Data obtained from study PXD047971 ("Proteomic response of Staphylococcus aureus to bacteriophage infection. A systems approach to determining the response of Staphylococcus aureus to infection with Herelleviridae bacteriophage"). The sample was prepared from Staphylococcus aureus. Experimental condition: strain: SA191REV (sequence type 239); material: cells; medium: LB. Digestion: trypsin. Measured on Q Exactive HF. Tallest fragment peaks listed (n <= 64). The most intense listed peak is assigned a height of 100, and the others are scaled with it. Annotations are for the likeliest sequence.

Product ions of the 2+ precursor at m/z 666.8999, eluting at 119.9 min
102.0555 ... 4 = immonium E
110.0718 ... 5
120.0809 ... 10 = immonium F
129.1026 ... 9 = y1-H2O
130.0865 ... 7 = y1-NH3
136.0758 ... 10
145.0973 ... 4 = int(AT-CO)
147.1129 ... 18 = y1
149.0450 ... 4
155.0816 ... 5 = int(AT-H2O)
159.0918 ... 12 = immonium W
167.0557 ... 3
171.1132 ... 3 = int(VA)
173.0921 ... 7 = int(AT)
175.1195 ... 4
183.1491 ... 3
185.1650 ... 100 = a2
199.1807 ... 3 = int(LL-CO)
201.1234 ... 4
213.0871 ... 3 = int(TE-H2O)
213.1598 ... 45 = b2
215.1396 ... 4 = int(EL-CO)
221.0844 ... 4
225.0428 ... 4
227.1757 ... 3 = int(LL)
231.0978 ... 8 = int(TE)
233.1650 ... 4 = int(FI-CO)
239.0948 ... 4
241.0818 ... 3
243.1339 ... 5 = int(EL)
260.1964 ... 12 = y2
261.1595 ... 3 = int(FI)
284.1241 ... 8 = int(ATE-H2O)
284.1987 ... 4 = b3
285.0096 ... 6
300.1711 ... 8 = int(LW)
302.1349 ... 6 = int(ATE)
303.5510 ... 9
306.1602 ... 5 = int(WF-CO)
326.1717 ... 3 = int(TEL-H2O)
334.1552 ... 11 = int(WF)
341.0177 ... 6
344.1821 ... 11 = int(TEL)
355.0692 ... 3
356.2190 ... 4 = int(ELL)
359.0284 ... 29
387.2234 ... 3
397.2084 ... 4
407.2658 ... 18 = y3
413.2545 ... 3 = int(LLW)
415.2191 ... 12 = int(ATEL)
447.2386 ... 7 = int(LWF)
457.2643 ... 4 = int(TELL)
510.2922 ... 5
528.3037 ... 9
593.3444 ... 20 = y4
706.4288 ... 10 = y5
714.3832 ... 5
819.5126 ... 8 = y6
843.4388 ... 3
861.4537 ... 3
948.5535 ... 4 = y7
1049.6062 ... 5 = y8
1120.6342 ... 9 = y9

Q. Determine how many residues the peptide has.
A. Residues: 11.

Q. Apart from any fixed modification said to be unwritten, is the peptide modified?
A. No modifications to list.

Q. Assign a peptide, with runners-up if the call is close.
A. LVATELLWFIK
Posterior probability: 0.99

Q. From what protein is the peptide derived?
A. Thymidylate synthase (thyA, P0A0M5), residues 59 to 69 (shared; other genes: 4).

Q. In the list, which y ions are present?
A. y1, y2, y3, y4, y5, y6, y7, y8 and y9.